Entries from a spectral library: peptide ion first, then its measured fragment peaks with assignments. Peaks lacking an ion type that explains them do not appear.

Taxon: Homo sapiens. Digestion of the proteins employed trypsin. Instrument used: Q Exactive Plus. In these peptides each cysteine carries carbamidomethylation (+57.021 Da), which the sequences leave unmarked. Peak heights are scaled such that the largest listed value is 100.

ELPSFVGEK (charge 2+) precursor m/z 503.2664
120.081 10 Imm-F
130.085 9 y_1-NH3
147.113 14 y_1
157.097 18 internal-VG
185.092 13 internal-PS
215.139 100 a_2
219.149 2 internal-FV-CO
225.122 8 b_2-H2O
235.108 3 internal-SF
243.132 10 b_2
247.145 3 internal-FV
258.144 3 y_2-H2O
333.176 35 y_3
373.193 3 y_7-H2O++
382.202 74 y_7++
432.246 26 y_4
579.311 41 y_5
617.293 11 internal-PSFVGE
666.344 85 y_6
763.397 86 y_7
Confidence: almost certain